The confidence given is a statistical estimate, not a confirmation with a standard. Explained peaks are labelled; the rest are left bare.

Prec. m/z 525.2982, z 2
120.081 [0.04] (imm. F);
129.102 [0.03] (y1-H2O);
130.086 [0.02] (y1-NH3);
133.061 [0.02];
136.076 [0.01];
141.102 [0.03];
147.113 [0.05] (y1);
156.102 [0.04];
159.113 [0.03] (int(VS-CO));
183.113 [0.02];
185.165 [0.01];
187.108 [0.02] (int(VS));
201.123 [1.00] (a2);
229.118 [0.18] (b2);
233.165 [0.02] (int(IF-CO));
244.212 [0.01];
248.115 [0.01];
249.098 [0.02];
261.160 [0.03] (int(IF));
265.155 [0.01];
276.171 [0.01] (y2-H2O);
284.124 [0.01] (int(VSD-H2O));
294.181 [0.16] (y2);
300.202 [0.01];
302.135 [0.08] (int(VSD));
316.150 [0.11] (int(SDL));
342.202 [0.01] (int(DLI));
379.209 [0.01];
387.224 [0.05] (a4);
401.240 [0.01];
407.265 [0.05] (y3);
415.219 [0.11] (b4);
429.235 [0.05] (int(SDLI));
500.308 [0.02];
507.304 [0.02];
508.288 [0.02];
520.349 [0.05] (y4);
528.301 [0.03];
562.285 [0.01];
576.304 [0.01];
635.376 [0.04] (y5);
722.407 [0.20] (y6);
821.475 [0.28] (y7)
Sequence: DIVSDLIFK
Estimated confidence: confident
Modifications: none
Elemental formula: C49H80N10O15
Theoretical neutral mass: 1048.5805 Da
Cleavages seen: 7 of 8
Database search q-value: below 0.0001
Protein: Wntless-like transmembrane domain-containing protein (EHI_025100, A0A8U0WPY7)
Measured neutral mass: 1048.582 Da
Stretches of unproven order: D1-I2

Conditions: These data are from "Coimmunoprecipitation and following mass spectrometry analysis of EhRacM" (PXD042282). The analysed material came from Entamoeba histolytica HM-1:IMSS. Experimental condition: strain: HM-1:IMSS; material: trophozoites; genotype: HA-EhRacM overexpression; treatment: DSP crosslinking; medium: BIS medium; extract: anti-HA co-immunoprecipitation eluate. Enzyme used for proteolysis: trypsin. Run on Orbitrap Fusion Lumos.